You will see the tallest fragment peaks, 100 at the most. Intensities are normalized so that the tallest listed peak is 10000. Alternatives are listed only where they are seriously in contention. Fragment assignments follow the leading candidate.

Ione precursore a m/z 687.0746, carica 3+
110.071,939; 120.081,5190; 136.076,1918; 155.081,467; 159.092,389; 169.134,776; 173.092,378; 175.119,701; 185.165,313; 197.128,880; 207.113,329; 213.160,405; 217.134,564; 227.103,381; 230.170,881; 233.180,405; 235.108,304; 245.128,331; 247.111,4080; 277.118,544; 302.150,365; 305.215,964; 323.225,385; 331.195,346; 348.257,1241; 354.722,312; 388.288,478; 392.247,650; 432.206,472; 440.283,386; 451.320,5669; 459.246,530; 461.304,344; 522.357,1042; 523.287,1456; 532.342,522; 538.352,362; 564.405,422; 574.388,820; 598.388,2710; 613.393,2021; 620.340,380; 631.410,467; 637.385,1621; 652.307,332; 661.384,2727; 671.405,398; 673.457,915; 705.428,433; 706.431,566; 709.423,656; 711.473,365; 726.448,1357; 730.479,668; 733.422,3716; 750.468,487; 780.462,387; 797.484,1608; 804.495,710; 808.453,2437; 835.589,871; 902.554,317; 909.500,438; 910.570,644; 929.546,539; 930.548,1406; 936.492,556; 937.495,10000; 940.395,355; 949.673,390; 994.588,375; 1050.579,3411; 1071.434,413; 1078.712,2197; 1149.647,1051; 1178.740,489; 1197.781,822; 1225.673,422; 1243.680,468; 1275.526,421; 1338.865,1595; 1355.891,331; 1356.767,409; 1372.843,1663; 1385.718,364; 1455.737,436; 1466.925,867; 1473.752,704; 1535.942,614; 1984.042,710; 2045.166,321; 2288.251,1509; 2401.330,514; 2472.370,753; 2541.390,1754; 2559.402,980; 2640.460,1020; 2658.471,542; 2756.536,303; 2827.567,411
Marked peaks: y1 +K[TMTpro] = 451.320; y2 +F = 598.388; y3 +Q = 726.448; y4 +A = 797.484; y5 +L = 910.570; b2 +[TMTpro]-LN = 532.342; b3 +E = 661.384; b4 +F = 808.453; b5 +E = 937.495; b6 +I = 1050.579; b7 +V = 1149.647; y3-NH3 = 709.423; y4-NH3 = 780.462; a5 = 909.500; immonium F = 120.081; tag ion = 305.215
Peptide: [TMTpro]-LNEFEIVLAQFK[TMTpro] - 99%
Molecular formula: C85[13C]14H157N17[15N]4O25 | Theoretical neutral mass: 2058.2011 Da | Error: +0.4 ppm | Share of listed intensity explained: 39% | Bonds covered: 10 of 11 | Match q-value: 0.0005 | Protein: Nesprin-2 (Syne2, A0A8I5ZNW6)

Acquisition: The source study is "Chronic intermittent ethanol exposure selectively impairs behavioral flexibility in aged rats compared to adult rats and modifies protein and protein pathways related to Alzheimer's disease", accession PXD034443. Material from Rattus norvegicus was analysed. Experimental condition: material: hippocampus; time: young adult (8 weeks old at start); tmt mix: ethanol gavage and water gavage rats; fraction: 13. Proteins were proteolysed with trypsin. The mass spectrometer used for acquisition was Q Exactive HF.